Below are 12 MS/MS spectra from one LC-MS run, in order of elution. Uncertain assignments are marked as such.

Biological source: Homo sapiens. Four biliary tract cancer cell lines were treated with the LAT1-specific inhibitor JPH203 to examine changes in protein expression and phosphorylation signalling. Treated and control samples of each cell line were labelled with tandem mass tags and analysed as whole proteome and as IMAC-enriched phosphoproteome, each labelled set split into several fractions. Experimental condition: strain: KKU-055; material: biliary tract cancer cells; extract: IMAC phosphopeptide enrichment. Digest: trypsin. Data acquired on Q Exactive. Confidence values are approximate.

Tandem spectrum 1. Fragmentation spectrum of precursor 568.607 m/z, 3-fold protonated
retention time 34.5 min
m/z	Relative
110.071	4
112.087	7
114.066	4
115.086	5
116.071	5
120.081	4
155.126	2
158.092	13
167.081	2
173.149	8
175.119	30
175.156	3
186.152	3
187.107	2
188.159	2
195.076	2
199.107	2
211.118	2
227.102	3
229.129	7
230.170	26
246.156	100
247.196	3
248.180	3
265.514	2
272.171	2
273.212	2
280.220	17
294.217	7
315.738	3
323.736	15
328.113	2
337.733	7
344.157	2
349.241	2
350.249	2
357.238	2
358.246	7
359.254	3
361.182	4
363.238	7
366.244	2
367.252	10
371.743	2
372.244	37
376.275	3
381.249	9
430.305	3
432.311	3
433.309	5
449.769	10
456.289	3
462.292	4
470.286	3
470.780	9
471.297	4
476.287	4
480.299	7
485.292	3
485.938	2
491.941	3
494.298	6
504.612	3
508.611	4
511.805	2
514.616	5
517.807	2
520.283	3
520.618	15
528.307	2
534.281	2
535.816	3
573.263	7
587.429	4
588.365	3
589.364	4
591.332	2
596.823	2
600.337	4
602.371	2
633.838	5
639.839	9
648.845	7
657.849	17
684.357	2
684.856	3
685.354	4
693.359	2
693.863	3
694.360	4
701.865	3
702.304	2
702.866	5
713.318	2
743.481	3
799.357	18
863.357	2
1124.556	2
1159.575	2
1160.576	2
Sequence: [TMT6plex]-K[TMT6plex]SS[Phospho]PEM[Oxidation]EDAR
Confidence: firm, 98%
Also possible: n/a
From protein: Msx2-interacting protein (SPEN, Q96T58); Protein positions: 1004-1013; Protein's organism: Homo sapiens
Explained peaks:
112.087  imm(R-NH3)
158.092  y1-NH3
175.119  y1
229.129  y2-NH3
230.170  intact tag
246.156  y2
294.217  b1^2
337.733  b2^2
344.157  y3-NH3
361.182  y3
372.244  b3-H3PO4^2
485.292  b5-H3PO4^2
534.281  b5^2
573.263  y5-CH4SO
587.429  b1
702.304  y6-CH4SO
743.481  b3-H3PO4
799.357  y7-CH4SO
863.357  y7

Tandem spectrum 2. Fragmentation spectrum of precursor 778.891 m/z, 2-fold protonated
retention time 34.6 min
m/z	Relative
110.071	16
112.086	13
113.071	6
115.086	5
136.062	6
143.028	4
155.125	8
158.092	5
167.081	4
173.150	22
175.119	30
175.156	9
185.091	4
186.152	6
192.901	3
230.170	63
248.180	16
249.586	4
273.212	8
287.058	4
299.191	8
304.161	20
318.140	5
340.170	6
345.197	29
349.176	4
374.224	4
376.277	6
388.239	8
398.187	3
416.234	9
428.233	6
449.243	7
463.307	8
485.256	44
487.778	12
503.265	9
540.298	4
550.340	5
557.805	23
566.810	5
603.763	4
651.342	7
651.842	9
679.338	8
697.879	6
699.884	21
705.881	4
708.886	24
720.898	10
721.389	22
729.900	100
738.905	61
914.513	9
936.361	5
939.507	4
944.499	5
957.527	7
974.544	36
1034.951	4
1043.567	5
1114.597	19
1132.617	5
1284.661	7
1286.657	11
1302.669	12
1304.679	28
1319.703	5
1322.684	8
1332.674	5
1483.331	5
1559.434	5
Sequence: [TMT6plex]-DAS[Phospho]PSK[TMT6plex]EER
Confidence: firm, 99%
Also possible: n/a
From protein: Probable ATP-dependent RNA helicase DDX23 (DDX23, Q9BUQ8); Protein positions: 12-20; Protein's organism: Homo sapiens
Explained peaks:
112.086  imm(R-NH3)
158.092  y1-NH3
175.119  y1
230.170  intact tag
304.161  y2
345.197  b1
388.239  a2
416.234  b2
485.256  b3-H3PO4
487.778  y6^2
557.805  y8-H3PO4^2
729.900  p-H3PO4^2
957.527  y6-NH3
974.544  y6
1043.567  y7-H3PO4
1114.597  y8-H3PO4

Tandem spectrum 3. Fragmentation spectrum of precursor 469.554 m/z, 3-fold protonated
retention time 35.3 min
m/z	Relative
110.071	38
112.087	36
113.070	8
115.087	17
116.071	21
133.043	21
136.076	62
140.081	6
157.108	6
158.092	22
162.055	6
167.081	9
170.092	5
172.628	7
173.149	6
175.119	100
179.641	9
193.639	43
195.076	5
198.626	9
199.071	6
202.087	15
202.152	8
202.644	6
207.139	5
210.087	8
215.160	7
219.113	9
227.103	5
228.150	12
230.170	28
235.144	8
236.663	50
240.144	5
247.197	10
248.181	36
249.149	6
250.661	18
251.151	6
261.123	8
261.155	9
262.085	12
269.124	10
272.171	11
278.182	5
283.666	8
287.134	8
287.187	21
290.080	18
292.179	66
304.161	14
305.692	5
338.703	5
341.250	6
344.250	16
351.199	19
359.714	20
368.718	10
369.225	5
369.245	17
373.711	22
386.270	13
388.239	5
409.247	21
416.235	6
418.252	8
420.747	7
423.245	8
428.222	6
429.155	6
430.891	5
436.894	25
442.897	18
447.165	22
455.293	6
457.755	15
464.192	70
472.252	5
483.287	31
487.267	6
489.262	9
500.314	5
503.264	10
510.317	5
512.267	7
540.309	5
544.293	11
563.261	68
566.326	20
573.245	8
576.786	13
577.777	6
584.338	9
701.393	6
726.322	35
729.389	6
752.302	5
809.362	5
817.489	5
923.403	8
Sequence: [TMT6plex]-RNT[Phospho]YVC[Carbamidomethyl]ER
Confidence: firm, 99%
Also possible: n/a
From protein: Serine/threonine-protein kinase MARK1 (MARK1, Q9P0L2); Protein positions: 502-509; Protein's organism: Homo sapiens
Explained peaks:
112.087  imm(R-NH3)
133.043  imm(C(cam))
136.076  imm(Y)
157.108  y1-H2O
158.092  y1-NH3
175.119  y1
193.639  b1^2
230.170  intact tag
250.661  b2^2
262.085  internal C[Carbamidomethyl]E-CO
287.134  y2-NH3
290.080  internal C[Carbamidomethyl]E
292.179  b3-H3PO4^2
304.161  y2
373.711  b4-H3PO4^2
386.270  b1
423.245  b5-H3PO4^2
436.894  p-H3PO4^3
447.165  y3-NH3
464.192  y3
483.287  b2-NH3
500.314  b2
503.264  b6-H3PO4^2
563.261  y4
726.322  y5
809.362  y6-H3PO4
923.403  y7-H3PO4

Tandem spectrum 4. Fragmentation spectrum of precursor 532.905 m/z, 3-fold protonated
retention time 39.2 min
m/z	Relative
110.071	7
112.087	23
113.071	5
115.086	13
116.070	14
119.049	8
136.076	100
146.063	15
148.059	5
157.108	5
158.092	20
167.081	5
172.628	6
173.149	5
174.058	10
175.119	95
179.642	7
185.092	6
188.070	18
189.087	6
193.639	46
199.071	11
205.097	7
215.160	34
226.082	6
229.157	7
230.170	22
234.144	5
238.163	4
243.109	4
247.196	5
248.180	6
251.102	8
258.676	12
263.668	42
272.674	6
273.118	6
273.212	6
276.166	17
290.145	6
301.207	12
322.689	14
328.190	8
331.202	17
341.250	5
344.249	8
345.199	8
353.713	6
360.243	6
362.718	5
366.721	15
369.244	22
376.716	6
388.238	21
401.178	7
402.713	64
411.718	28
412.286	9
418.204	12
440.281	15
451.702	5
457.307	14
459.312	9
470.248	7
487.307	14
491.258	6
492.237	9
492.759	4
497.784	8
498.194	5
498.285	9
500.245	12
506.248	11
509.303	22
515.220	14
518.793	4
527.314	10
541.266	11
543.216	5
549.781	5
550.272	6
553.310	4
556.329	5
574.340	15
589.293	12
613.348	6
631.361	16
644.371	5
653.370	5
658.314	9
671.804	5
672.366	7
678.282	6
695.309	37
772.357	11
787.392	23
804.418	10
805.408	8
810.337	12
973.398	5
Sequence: [TMT6plex]-RAS[Phospho]YDYNQDR
Confidence: firm, 99%
Also possible: n/a
From protein: Msx2-interacting protein (SPEN, Q96T58); Protein positions: 621-630; Protein's organism: Homo sapiens
Explained peaks:
112.087  imm(R-NH3)
136.076  imm(Y)
157.108  y1-H2O
158.092  y1-NH3
175.119  y1
193.639  b1^2
229.157  b2^2
230.170  intact tag
243.109  internal NQ
263.668  b3-H3PO4^2
273.118  y2-NH3
290.145  y2
345.199  b4-H3PO4^2
401.178  y3-NH3
402.713  b5-H3PO4^2
418.204  y3
440.281  b2-NH3
451.702  b5^2
457.307  b2
500.245  p-H3PO4^3
515.220  y4-NH3
541.266  b7-H3PO4^2
678.282  y5-NH3
695.309  y5
804.418  b5-H3PO4
810.337  y6
973.398  y7

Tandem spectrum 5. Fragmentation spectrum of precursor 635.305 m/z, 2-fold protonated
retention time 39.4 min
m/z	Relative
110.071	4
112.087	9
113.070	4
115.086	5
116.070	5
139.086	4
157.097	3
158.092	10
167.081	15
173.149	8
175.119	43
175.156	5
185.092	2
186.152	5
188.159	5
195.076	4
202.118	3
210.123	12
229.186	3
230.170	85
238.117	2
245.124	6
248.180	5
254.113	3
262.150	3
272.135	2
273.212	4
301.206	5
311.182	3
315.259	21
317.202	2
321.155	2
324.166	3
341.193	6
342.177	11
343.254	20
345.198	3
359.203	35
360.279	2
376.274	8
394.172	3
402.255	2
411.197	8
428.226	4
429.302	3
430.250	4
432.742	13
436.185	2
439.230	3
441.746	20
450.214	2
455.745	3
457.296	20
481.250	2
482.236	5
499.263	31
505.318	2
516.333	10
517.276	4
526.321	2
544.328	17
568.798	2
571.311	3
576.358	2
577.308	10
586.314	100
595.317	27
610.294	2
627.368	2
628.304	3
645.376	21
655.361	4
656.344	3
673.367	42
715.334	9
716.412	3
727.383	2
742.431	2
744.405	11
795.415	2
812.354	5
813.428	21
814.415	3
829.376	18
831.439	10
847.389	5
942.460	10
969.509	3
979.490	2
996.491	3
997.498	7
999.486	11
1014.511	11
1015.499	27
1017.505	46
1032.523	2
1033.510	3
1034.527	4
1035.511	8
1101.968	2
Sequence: [TMT6plex]-LNSEAS[Phospho]PSR
Confidence: firm, 99%
Also possible: n/a
From protein: Chromatin assembly factor 1 subunit A (CHAF1A, Q13111); Protein positions: 136-144; Protein's organism: Homo sapiens
Explained peaks:
112.087  imm(R-NH3)
157.097  internal PS-CO
158.092  y1-NH3
167.081  internal PS-H2O
175.119  y1
185.092  internal PS
230.170  intact tag
245.124  y2-NH3
262.150  y2
315.259  a1
341.193  y3-H2O
342.177  y3-NH3
343.254  b1
359.203  y3
428.226  y4-H3PO4
429.302  a2
457.296  b2
499.263  y5-H3PO4
516.333  a3
526.321  b3-H2O
544.328  b3
586.314  p-H3PO4^2
628.304  y6-H3PO4
645.376  a4
655.361  b4-H2O
656.344  b4-NH3
673.367  b4
715.334  y7-H3PO4
716.412  a5
727.383  b5-NH3
744.405  b5
813.428  b6-H3PO4
829.376  y8-H3PO4

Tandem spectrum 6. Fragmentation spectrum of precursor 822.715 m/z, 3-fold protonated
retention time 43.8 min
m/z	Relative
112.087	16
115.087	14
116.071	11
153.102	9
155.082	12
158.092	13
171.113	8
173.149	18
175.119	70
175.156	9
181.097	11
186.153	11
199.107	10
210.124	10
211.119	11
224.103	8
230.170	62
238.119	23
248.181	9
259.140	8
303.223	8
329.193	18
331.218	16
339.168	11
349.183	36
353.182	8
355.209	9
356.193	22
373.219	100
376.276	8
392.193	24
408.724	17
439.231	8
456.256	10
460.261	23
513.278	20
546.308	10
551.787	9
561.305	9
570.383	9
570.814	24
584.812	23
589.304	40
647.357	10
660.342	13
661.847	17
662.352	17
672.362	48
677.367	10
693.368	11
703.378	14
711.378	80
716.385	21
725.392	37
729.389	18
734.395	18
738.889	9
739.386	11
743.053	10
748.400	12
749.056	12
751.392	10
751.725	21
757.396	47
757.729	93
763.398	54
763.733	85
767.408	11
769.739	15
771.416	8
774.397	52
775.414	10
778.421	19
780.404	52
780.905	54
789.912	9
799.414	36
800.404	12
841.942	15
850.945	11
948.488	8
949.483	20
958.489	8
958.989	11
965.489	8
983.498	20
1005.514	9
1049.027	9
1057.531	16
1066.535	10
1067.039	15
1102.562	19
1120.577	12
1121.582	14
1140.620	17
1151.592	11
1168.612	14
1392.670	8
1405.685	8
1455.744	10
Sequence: [TMT6plex]-TEEARPSPAPGPGT[Phospho]PTGT[Phospho]PTR
Confidence: firm, 98%
Also possible: n/a
From protein: TBC1 domain family member 10B (TBC1D10B, Q4KMP7); Protein positions: 135-155; Protein's organism: Homo sapiens
Explained peaks:
112.087  imm(R-NH3)
158.092  y1-NH3
175.119  y1
230.170  intact tag
259.140  y2-NH3
303.223  a1
331.218  b1
353.182  internal PSPA
355.209  y3-H2O
356.193  y3-NH3
373.219  y3
408.724  b5^2
456.256  y4-H3PO4
460.261  b2
513.278  y5-H3PO4
561.305  a3
584.812  b9^2
589.304  b3
660.342  b4
661.847  b11^2
662.352  b11^2 13C
711.378  y7-H3PO4
738.889  b13^2
739.386  b13^2 13C
780.404  b14-H3PO4^2
780.905  b14-H3PO4^2 13C
799.414  b5-NH3
983.498  b7-NH3
1140.620  a9
1151.592  b9-NH3
1168.612  b9

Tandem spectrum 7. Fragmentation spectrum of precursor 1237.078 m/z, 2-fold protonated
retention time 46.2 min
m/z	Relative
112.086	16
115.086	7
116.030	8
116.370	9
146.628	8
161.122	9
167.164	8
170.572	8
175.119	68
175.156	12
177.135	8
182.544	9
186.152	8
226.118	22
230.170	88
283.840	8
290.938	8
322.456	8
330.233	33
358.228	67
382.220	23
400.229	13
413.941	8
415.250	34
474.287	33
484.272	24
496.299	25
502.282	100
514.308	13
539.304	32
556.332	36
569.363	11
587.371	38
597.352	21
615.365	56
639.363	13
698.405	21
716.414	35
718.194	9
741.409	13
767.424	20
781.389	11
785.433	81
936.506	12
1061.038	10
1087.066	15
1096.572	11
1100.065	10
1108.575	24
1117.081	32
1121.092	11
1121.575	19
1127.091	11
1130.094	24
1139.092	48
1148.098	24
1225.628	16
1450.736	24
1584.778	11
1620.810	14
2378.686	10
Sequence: [TMT6plex]-QGSITS[Phospho]PQANEQSVT[Phospho]PQRR
Confidence: good, 90%
Also possible: [TMT6plex]-QGSITSPQANEQS[Phospho]VT[Phospho]PQRR - speculative, 5%
Too few site-determining ions to place the modification firmly.
From protein: Serine/arginine repetitive matrix protein 2 (SRRM2, Q9UQ35); Protein positions: 852-870; Protein's organism: Homo sapiens
Explained peaks under the best match:
112.086  imm(R-NH3)
175.119  y1
226.118  internal PQ
230.170  intact tag
330.233  a1
358.228  b1
382.220  internal PQR
415.250  b2
474.287  a3
484.272  b3-H2O
502.282  b3
539.304  y4-NH3
556.332  y4
587.371  a4
597.352  b4-H2O
615.365  b4
639.363  y5-H3PO4
698.405  b5-H2O
716.414  b5
785.433  b6-H3PO4

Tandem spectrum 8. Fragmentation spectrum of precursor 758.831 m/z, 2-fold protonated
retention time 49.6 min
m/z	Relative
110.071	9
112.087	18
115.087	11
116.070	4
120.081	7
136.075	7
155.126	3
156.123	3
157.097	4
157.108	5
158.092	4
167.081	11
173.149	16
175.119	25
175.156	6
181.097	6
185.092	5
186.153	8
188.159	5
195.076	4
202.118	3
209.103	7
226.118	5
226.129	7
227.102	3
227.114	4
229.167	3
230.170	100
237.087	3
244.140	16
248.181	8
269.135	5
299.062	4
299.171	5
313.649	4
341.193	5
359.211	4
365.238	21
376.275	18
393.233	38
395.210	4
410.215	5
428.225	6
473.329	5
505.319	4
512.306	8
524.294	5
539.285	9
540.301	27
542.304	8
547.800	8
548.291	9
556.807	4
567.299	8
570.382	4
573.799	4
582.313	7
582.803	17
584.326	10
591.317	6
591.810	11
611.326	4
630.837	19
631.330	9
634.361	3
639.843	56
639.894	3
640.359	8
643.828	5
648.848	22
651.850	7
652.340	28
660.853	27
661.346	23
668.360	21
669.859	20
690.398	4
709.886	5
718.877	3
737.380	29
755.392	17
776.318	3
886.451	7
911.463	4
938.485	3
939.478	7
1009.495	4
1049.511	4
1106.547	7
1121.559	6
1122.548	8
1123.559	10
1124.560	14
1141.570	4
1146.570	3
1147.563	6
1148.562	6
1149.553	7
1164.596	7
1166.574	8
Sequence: [TMT6plex]-YFQS[Phospho]PSRS[Phospho]R
Confidence: fair, 70%
Also possible: [TMT6plex]-YFQSPS[Phospho]RS[Phospho]R - speculative, 25%
Too few site-determining ions to place the modification firmly.
From protein: Serine/arginine-rich splicing factor 7 (SRSF7, Q16629); Protein positions: 189-197; Protein's organism: Homo sapiens
Explained peaks under the best match:
112.087  imm(R-NH3)
120.081  imm(F)
136.075  imm(Y)
157.108  y1-H2O
158.092  y1-NH3
175.119  y1
230.170  intact tag
244.140  y2-H3PO4
341.193  internal PSR
365.238  a1
393.233  b1
512.306  a2
539.285  b7-H3PO4^2
540.301  b2
584.326  y5-H3PO4
640.359  a3
668.360  b3
737.380  b4-H3PO4

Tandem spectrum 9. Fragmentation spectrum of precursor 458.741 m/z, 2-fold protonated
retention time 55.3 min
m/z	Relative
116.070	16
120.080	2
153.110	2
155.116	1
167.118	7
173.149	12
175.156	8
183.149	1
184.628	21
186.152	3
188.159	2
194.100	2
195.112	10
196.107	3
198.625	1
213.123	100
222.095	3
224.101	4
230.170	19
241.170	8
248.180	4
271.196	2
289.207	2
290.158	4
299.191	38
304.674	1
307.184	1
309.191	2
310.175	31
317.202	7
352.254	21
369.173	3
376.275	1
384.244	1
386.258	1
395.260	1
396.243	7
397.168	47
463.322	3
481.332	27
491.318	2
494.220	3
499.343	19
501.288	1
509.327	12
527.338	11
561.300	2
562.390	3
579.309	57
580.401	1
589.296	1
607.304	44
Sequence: [Acetyl]-VAGMLMPR
Confidence: tentative, 60%
Also possible: n/a
Explained peaks:
195.112  b2-H2O
213.123  b2

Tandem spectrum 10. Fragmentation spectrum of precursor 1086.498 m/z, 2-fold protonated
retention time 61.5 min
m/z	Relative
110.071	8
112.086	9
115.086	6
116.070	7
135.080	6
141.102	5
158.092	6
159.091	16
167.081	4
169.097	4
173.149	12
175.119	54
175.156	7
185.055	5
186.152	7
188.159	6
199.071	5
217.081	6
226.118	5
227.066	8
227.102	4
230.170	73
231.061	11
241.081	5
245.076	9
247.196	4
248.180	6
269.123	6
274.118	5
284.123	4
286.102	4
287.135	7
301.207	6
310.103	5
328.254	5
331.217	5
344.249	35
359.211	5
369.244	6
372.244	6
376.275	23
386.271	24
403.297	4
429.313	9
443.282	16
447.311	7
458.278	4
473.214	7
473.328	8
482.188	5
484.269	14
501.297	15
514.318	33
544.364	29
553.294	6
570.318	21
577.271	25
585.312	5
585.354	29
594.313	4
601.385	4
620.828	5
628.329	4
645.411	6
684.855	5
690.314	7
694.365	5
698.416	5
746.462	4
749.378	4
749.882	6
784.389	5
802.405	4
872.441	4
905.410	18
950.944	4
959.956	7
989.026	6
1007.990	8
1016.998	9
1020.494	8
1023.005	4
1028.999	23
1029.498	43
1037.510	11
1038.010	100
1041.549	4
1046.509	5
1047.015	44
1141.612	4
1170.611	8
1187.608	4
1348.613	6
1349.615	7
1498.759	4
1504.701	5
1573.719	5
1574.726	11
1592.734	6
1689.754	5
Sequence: [TMT6plex]-RDS[Phospho]GVGSGLEAQESWER
Confidence: firm, 98%
Also possible: n/a
From protein: Sterol regulatory element-binding protein cleavage-activating protein (SCAP, Q12770); Protein positions: 820-836; Protein's organism: Homo sapiens
Explained peaks:
112.086  imm(R-NH3)
158.092  y1-NH3
159.091  imm(W)
175.119  y1
230.170  intact tag
287.135  y2-NH3
386.271  b1
473.214  y3-NH3
484.269  b2-NH3
501.297  b2
570.318  b3-H3PO4
577.271  y4
585.312  b10-H3PO4^2
620.828  b11-H3PO4^2
684.855  b12-H3PO4^2
749.378  b13-H3PO4^2
749.882  b13-H3PO4^2 13C
905.410  y7
1037.510  p-H3PO4^2
1348.613  y12
1349.615  y12 13C
1504.701  y14
1573.719  y15-H3PO4

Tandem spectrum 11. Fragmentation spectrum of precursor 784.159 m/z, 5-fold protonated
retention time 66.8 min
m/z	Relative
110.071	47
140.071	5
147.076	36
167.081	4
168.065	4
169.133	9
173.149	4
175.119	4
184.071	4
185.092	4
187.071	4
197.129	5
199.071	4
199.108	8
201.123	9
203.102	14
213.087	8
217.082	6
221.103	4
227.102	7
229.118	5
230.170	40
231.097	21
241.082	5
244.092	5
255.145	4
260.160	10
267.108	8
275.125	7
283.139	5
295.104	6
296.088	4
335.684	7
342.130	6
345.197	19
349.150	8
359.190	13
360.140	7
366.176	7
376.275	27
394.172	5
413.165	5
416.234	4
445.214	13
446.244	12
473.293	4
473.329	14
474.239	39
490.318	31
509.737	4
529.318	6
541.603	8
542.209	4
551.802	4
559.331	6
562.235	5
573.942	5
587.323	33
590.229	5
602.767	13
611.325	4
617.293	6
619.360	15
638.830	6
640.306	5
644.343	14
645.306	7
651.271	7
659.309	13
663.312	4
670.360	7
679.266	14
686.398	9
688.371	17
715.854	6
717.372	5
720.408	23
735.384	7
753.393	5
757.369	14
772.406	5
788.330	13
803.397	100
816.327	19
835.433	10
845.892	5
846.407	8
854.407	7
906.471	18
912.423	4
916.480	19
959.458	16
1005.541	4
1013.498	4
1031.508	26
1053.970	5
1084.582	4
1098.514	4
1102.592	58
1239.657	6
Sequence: [TMT6plex]-DELTDLDQSNVTEET[Phospho]PEGEEHHPVADTENK[TMT6plex]
Confidence: tentative, 45%
Also possible: [TMT6plex]-DELTDLDQS[Phospho]NVTEETPEGEEHHPVADTENK[TMT6plex] - speculative, 35%; [TMT6plex]-DELTDLDQSNVT[Phospho]EETPEGEEHHPVADTENK[TMT6plex] - speculative, 15%
Too few site-determining ions to place the modification firmly.
From protein: Isoform 3 of SERPINE1 mRNA-binding protein 1 (SERBP1, Q8NC51-3); Protein positions: 229-258; Protein's organism: Homo sapiens
Explained peaks under the best match:
110.071  imm(H)
169.133  internal PV-CO
187.071  internal EG
197.129  internal PV
199.071  internal TD-H2O
199.108  internal PE-CO
201.123  internal VT
203.102  internal TE-CO
213.087  internal TE-H2O
217.082  internal TD
227.102  internal PE
229.118  internal DL
230.170  intact tag
231.097  internal TE
244.092  internal DQ
267.108  internal EH
275.125  internal HH
342.130  internal TEE-H2O
345.197  b1
360.140  internal TEE
376.275  y1
413.165  internal PEGE
446.244  a2
473.293  y2-NH3
474.239  b2
490.318  y2
542.209  internal PEGEE
551.802  y8^2
559.331  a3
587.323  b3
611.325  y9-H2O^2
619.360  y3
670.360  b4-H2O
679.266  internal PEGEEH
688.371  b4
720.408  y4
803.397  b5
835.433  y5
846.407  y13^2
906.471  y6
916.480  b6
959.458  y15^2
1005.541  y7
1013.498  b7-H2O
1031.508  b7
1084.582  y8-H2O
1102.592  y8
1239.657  y9

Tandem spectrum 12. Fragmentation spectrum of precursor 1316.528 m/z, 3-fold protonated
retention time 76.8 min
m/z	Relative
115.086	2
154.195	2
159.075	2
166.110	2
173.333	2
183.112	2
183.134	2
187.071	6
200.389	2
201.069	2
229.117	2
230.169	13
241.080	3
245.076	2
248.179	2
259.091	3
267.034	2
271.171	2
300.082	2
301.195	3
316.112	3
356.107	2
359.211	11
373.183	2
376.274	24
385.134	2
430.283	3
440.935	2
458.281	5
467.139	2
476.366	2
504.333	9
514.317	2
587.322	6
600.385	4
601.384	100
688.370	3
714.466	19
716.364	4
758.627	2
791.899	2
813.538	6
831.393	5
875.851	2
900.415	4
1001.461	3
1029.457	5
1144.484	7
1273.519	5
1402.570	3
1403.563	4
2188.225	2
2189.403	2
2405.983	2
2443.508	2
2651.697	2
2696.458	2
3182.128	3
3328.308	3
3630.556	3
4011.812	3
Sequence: [TMT6plex]-EVEEDS[Phospho]EDEEM[Oxidation]SEDEEDDSS[Phospho]GEEVVIPQK[TMT6plex]
Confidence: speculative, 35%
Also possible: [TMT6plex]-EVEEDS[Phospho]EDEEM[Oxidation]SEDEEDDS[Phospho]SGEEVVIPQK[TMT6plex] - speculative, 35%; [TMT6plex]-EVEEDS[Phospho]EDEEM[Oxidation]S[Phospho]EDEEDDSSGEEVVIPQK[TMT6plex] - speculative, 25%
Too few site-determining ions to place the modification firmly.
From protein: Nucleolin (NCL, P19338); Protein positions: 23-51; Protein's organism: Homo sapiens
Explained peaks under the best match:
159.075  internal GE-CO
187.071  internal GE
229.117  internal VE
230.169  intact tag
241.080  internal EE-H2O
245.076  internal ED
259.091  internal EE
301.195  y3^2
316.112  internal GEE
359.211  b1
376.274  y1
430.283  a2
458.281  b2
504.333  y2
587.322  b3
601.384  y3
688.370  a4
714.466  y4
716.364  b4
813.538  y5
831.393  b5
900.415  b6-H3PO4
1029.457  b7-H3PO4
1144.484  b8-H3PO4
1273.519  b9-H3PO4
1402.570  b10-H3PO4
1403.563  b10-H3PO4 13C